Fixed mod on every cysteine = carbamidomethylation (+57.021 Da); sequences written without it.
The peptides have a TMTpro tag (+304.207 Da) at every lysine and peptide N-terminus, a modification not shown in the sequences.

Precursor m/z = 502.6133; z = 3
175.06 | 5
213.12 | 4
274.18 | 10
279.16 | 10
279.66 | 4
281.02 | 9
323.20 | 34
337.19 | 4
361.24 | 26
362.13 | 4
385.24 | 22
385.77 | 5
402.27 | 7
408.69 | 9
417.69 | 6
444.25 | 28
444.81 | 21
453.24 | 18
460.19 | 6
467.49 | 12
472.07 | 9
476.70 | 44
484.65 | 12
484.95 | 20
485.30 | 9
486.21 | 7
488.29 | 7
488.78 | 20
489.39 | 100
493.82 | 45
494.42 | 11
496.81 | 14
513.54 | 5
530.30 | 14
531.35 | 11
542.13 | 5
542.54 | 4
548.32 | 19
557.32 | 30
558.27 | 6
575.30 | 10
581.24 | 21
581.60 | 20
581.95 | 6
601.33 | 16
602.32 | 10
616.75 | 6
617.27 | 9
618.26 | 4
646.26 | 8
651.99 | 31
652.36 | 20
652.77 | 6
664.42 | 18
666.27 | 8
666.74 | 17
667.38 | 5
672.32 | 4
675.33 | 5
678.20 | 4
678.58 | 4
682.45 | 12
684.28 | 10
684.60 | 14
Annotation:
175.06	y1
274.18	y2
385.24	y3-NH3
402.27	y3
417.69	b5^2
453.24	b6^2
488.78	b7^2
496.81	precursor-H2O^3
530.30	y4
601.33	y5
666.27	b10^2
672.32	y6
Peptide call: ELAESAAQQVR
How sure: probable, 90%
Modifications: only the fixed ones
Monoisotopic mass: 1504.8170 Da
Matched intensity: 16%
Cleavages seen: 6 of 10
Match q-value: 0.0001

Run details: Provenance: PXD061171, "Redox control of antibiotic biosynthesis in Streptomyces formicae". The origin of the sample is Streptomyces formicae. Sample conditions: material: whole-cell biomass; medium: SFM agar; time: 5 days growth. Digestion enzyme: trypsin. Data were collected with CID fragmentation on Orbitrap Eclipse. Fragments were measured at unit resolution, so match them within 0.5 m/z.